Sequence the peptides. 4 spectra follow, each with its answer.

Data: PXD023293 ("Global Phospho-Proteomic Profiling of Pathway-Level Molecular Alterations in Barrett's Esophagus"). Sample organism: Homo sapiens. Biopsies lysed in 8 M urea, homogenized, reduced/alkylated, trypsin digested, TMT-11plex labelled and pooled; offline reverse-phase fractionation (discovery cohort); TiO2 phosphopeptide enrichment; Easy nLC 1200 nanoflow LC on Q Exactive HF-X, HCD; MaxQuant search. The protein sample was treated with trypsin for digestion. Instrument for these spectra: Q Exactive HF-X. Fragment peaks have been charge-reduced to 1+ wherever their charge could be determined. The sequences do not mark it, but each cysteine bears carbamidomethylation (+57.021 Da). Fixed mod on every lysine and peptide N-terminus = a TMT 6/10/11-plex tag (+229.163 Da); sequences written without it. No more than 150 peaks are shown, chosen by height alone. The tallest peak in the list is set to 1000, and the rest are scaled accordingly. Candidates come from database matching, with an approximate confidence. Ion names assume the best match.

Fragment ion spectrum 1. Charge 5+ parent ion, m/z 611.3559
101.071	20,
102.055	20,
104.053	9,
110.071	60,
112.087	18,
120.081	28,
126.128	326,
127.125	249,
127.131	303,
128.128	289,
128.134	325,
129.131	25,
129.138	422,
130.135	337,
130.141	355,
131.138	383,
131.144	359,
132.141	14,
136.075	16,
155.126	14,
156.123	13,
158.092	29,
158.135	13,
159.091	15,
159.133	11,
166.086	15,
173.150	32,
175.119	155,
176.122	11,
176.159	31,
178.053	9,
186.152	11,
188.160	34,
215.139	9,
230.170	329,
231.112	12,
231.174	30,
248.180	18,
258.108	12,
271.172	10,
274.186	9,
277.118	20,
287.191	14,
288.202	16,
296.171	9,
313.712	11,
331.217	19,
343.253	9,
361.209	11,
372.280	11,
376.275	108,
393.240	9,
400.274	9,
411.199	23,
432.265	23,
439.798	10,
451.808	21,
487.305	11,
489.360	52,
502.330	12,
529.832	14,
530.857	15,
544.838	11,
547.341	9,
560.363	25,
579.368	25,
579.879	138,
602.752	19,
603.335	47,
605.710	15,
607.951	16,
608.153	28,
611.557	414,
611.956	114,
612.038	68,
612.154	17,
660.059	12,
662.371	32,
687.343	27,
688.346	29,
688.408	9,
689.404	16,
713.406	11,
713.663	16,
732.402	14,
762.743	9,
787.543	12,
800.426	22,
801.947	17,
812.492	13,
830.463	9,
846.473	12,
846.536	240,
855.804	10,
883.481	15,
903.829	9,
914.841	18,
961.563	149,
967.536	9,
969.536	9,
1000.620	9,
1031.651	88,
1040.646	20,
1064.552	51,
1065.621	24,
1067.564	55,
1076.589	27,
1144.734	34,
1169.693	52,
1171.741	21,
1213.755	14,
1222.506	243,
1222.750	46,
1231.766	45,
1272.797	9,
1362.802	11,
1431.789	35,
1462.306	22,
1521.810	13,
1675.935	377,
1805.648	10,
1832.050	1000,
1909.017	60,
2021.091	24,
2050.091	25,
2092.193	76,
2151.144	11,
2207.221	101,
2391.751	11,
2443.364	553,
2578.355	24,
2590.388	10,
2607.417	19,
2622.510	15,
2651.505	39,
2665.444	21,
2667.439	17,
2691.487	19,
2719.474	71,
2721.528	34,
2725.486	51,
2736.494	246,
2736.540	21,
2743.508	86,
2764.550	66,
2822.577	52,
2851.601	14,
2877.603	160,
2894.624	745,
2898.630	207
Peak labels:
- 175.119: y(1) +R
- 288.202: y(2) +L
- 846.536: y(5) +SKN
- 961.563: y(6) +D
- 1076.589: y(7) +D
- 1909.017: y(12)
- 2151.144: y(14) +EI
- 331.217: b(1) +T
- 432.265: b(2) +T
- 451.808: b(4)(2+) +IK
- 1031.651: b(5) +E
- 1144.734: b(6) +I
- 1231.766: b(7) +S
- 1362.802: b(8) +M
- 2092.193: b(12)
- 2207.221: b(13) +D
- 2651.505: b(15) +SK
- 158.092: y(1)-17
- 1067.564: y(14)-17(2+)
- 1213.755: b(7)-18
- 607.951: precursor-17(5+)
- 101.071: imm(Q)
- 102.055: imm(E)
- 104.053: imm(M)
- 112.087: imm(R-17)
- 230.170: intact tag
- 126.128: reporter
- 127.125: reporter
- 127.131: reporter
- 128.128: reporter
- 128.134: reporter
- 129.131: reporter
- 129.138: reporter
- 130.135: reporter
- 130.141: reporter
- 131.138: reporter
- 131.144: reporter
- 132.141: reporter M+1
- 176.122: y(1) M+1
- 231.174: intact tag M+1
- 608.153: precursor-17(5+) M+1
Candidate: TTIKEISMQKEDDSKNLR [99%]

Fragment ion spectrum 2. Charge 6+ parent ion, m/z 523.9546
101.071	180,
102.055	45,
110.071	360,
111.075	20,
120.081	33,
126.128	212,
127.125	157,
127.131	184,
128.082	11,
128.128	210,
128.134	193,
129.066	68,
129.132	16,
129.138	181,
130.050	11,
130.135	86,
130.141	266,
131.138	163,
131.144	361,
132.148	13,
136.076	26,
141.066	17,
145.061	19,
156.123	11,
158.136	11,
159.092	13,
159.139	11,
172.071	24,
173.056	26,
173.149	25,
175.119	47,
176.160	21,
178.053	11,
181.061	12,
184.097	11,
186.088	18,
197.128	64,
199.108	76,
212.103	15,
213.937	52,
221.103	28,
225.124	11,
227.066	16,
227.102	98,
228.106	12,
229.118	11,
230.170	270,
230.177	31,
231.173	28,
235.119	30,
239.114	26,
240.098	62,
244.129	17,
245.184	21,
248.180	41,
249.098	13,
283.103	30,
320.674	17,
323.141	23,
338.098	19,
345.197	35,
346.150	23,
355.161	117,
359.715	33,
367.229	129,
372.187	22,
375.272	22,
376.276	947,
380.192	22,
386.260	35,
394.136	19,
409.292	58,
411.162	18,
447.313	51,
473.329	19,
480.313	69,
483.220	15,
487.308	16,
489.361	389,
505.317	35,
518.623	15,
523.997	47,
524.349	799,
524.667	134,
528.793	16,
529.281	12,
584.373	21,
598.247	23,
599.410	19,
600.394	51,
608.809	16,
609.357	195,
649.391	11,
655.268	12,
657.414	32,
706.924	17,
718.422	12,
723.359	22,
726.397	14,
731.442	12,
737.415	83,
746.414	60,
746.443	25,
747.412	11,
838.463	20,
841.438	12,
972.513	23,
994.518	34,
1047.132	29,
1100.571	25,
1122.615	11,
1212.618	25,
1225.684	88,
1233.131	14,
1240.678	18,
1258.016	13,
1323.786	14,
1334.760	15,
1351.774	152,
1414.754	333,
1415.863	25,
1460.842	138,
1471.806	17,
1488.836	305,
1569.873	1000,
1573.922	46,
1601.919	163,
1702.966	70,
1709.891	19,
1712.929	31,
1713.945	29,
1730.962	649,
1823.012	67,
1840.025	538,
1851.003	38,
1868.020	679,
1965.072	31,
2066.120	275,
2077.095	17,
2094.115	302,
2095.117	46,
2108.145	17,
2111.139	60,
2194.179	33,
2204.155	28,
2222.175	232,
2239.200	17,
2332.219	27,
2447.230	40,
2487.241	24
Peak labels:
- 376.276: y(1) +K
- 489.361: y(2) +L
- 245.184: y(2)(2+)
- 367.229: b(1) +H
- 480.313: b(2) +L
- 609.357: b(3) +E
- 737.415: b(4) +Q
- 994.518: b(6) +QE
- 1351.774: b(7) +K
- 1488.836: b(8) +H
- 1601.919: b(9) +L
- 1730.962: b(10) +E
- 1868.020: b(11) +H
- 1965.072: b(12) +P
- 2094.115: b(13) +E
- 2222.175: b(14) +Q
- 1233.131: b(16)(2+) +QD
- 841.438: b(17)(3+) +G
- 599.410: y(3)-18
- 600.394: y(3)-17
- 657.414: y(4)-17
- 1334.760: b(7)-17
- 1471.806: b(8)-17
- 1851.003: b(11)-17
- 2077.095: b(13)-17
- 2204.155: b(14)-18
- 2332.219: b(15)-18
- 2447.230: b(16)-18
- 1323.786: a(7)
- 1460.842: a(8)
- 1573.922: a(9)
- 1702.966: a(10)
- 1840.025: a(11)
- 2066.120: a(13)
- 2194.179: a(14)
- 145.061: DG-28 internal
- 173.056: DG internal
- 186.088: GQ internal
- 199.108: PE-28 internal
- 227.102: PE internal
- 235.119: HP internal
- 355.161: PEQ internal
- 380.192: HLE internal
- 483.220: PEQQ internal
- 487.308: EK internal
- 598.247: PEQQD internal
- 655.268: PEQQDG internal
- 101.071: imm(Q)
- 102.055: imm(E)
- 110.071: imm(H)
- 230.170: intact tag
- 126.128: reporter
- 127.125: reporter
- 127.131: reporter
- 128.128: reporter
- 128.134: reporter
- 129.132: reporter
- 129.138: reporter
- 130.135: reporter
- 130.141: reporter
- 131.138: reporter
- 131.144: reporter
- 111.075: imm(H) M+1
- 132.148: reporter M+1
- 228.106: PE internal M+1
- 231.173: intact tag M+1
- 2095.117: b(13) M+1
Candidate: HLEQQEKHLEHPEQQDGQLK [99%]

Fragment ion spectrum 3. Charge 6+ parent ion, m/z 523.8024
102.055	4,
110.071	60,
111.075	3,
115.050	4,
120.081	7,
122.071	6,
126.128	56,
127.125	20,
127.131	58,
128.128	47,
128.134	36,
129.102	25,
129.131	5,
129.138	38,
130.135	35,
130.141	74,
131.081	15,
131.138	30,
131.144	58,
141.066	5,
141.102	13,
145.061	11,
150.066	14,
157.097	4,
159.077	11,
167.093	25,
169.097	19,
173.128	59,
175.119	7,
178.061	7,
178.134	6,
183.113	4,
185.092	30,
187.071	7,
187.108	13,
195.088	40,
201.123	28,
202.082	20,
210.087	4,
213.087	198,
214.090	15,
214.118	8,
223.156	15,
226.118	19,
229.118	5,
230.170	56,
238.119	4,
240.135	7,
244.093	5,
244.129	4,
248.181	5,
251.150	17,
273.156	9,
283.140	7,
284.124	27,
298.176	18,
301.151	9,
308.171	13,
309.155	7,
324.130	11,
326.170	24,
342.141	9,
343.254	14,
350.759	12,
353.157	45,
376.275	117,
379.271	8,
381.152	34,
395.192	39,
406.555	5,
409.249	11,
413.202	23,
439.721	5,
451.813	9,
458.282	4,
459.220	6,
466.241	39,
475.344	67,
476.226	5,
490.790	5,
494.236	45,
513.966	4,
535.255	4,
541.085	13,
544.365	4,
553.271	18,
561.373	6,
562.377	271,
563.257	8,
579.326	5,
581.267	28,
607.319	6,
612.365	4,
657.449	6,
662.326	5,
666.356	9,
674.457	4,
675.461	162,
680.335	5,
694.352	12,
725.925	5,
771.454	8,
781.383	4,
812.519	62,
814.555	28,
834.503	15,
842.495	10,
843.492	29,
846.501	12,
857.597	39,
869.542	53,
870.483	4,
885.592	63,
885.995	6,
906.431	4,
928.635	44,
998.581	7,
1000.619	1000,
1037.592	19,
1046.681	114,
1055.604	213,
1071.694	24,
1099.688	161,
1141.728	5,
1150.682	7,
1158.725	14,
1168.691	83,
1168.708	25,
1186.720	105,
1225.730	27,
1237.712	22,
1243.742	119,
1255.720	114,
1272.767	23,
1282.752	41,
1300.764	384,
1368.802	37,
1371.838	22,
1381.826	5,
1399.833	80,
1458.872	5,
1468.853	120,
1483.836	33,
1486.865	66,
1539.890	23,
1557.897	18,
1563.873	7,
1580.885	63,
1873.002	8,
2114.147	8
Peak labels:
- 376.275: y(1) +K
- 475.344: y(2) +V
- 562.377: y(3) +S
- 675.461: y(4) +L
- 812.519: y(5) +H
- 869.542: y(6) +G
- 998.581: y(7) +E
- 1055.604: y(8) +G
- 1168.691: y(9) +L
- 1255.720: y(10) +S
- 1368.802: y(11) +I
- 1483.836: y(12) +D
- 1580.885: y(13) +P
- 343.254: b(1) +I
- 350.759: b(2)(2+) +K
- 379.271: b(3)(2+) +G
- 814.555: b(4) +G
- 885.592: b(5) +A
- 1000.619: b(6) +D
- 1099.688: b(7) +V
- 1186.720: b(8) +S
- 1243.742: b(9) +G
- 1300.764: b(10) +G
- 1399.833: b(11) +V
- 1486.865: b(12) +S
- 1557.897: b(13) +A
- 544.365: y(3)-18
- 657.449: y(4)-18
- 490.790: y(7)-18(2+)
- 1037.592: y(8)-18
- 1150.682: y(9)-18
- 1237.712: y(10)-18
- 1168.708: b(8)-18
- 1225.730: b(9)-18
- 1282.752: b(10)-18
- 1381.826: b(11)-18
- 1468.853: b(12)-18
- 1539.890: b(13)-18
- 857.597: a(5)
- 1071.694: a(7)
- 1158.725: a(8)
- 1272.767: a(10)
- 1371.838: a(11)
- 1458.872: a(12)
- 115.050: GG internal
- 129.102: GV-28 internal
- 131.081: SA-28 internal
- 141.066: SA-18 internal
- 141.102: AP-28 internal
- 145.061: SG internal
- 157.097: GV internal
- 159.077: SA internal
- 167.093: GH-28 internal
- 169.097: AP internal
- 173.128: IS-28 internal
- 183.113: IS-18 internal
- 185.092: PD-28 internal
- 187.071: AD internal
- 187.108: VS internal
- 195.088: GH internal
- 201.123: IS internal
- 202.082: SGG internal
- 213.087: PD internal
- 214.118: GGV internal
- 223.156: HL-28 internal
- 226.118: VSG-18 internal
- 229.118: DI internal
- 244.093: GAD internal
- 244.129: VSG internal
- 251.150: HL internal
- 284.124: APD internal
- 301.151: VSGG internal
- 308.171: GHL internal
- 324.130: EGH internal
- 326.170: PDI internal
- 381.152: GEGH internal
- 413.202: PDIS internal
- 102.055: imm(E)
- 110.071: imm(H)
- 230.170: intact tag
- 126.128: reporter
- 127.125: reporter
- 127.131: reporter
- 128.128: reporter
- 128.134: reporter
- 129.131: reporter
- 129.138: reporter
- 130.135: reporter
- 130.141: reporter
- 131.138: reporter
- 131.144: reporter
- 111.075: imm(H) M+1
- 214.090: PD internal M+1
Candidate: IKGGADVSGGVSAPDISLGEGHLSVK [99%]

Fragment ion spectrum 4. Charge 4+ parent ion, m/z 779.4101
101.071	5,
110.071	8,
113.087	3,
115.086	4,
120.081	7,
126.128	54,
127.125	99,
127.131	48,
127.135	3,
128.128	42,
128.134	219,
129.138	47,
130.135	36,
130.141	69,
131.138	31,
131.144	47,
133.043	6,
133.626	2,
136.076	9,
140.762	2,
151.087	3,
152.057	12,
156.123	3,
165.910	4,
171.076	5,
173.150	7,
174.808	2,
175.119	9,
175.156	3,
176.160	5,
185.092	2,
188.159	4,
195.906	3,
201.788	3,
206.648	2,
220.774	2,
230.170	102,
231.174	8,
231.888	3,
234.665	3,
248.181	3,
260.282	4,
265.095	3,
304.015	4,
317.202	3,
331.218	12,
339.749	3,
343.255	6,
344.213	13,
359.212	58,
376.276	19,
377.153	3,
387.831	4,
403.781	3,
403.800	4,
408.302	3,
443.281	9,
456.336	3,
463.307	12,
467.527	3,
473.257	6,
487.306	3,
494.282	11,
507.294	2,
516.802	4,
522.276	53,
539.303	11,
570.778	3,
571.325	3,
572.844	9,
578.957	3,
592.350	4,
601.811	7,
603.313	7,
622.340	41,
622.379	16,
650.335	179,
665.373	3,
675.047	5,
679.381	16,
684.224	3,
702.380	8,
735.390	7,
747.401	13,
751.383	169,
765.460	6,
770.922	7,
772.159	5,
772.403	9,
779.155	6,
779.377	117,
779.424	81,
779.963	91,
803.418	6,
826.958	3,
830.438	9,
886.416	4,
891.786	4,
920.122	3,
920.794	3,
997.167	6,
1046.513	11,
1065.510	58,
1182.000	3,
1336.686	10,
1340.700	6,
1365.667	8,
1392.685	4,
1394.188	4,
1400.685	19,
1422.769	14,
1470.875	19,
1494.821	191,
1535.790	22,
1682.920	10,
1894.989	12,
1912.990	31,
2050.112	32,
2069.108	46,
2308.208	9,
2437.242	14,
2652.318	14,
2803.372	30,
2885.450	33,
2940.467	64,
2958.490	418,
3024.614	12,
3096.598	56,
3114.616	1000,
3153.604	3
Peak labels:
- 376.276: y(1) +K
- 463.307: y(2) +S
- 592.350: y(3) +E
- 679.381: y(4) +S
- 1065.510: y(7) +PCE
- 1422.769: y(8) +K
- 1682.920: y(10) +FL
- 2069.108: y(13) +RET
- 1336.686: y(18)(2+)
- 344.213: b(1) +N
- 443.281: b(2) +V
- 603.313: b(3) +C
- 702.380: b(4) +V
- 830.438: b(5) +Q
- 1046.513: b(7) +TD
- 601.811: b(8)(2+) +R
- 2050.112: b(13)
- 2652.318: b(18)
- 1894.989: y(12)-18
- 3114.616: precursor
- 101.071: imm(Q)
- 120.081: imm(F)
- 133.043: imm(C(cam))
- 230.170: intact tag
- 126.128: reporter
- 127.125: reporter
- 127.131: reporter
- 127.135: reporter
- 128.128: reporter
- 128.134: reporter
- 129.138: reporter
- 130.135: reporter
- 130.141: reporter
- 131.138: reporter
- 131.144: reporter
- 231.174: intact tag M+1
Candidate: NVCVQTDRETFLKPCESESK [90%]